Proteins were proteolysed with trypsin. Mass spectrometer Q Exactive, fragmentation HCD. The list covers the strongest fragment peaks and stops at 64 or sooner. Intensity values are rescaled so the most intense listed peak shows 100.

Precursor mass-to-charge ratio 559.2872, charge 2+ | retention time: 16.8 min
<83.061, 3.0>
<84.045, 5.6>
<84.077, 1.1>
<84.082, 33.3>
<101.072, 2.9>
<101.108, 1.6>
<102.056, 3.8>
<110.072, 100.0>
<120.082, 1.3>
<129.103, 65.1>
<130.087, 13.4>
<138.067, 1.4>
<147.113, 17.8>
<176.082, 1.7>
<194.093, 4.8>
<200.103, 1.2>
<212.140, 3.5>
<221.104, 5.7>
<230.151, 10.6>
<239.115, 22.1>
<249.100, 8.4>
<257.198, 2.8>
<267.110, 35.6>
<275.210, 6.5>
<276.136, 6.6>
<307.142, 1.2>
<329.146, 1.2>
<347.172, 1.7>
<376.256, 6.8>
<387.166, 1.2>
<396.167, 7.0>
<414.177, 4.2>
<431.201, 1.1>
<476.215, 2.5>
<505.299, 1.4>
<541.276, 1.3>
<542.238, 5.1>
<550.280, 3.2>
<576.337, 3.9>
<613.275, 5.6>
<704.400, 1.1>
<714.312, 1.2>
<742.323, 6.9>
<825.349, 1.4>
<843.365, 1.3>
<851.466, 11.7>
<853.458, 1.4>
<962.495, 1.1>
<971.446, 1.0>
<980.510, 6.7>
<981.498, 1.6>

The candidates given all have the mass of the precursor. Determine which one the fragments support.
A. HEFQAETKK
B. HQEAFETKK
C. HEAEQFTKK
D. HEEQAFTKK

Answer: A

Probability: 99%
Fragment annotation: 84.045 (imm E-H2O) | 84.082 (imm K-NH3) | 101.072 (imm Q) | 101.108 (imm K) | 102.056 (imm E) | 110.072 (imm H) | 120.082 (imm F) | 129.103 (y1-H2O) | 130.087 (y1-NH3) | 147.113 (y1) | 200.103 (internal-QA) | 212.140 (internal-TK-H2O) | 230.151 (internal-TK) | 239.115 (a2) | 249.100 (b2-H2O) | 257.198 (y2-H2O) | 267.110 (b2) | 275.210 (y2) | 276.136 (internal-FQ) | 307.142 (b5++) | 329.146 (internal-QAE) | 347.172 (internal-FQA) | 376.256 (y3) | 396.167 (b3-H2O) | 414.177 (b3) | 476.215 (internal-EFQA) | 505.299 (y4) | 542.238 (b4) | 550.280 (parent-H2O++) | 576.337 (y5) | 613.275 (b5) | 704.400 (y6) | 742.323 (b6) | 825.349 (b7-H2O) | 843.365 (b7) | 851.466 (y7) | 962.495 (y8-H2O) | 980.510 (y8)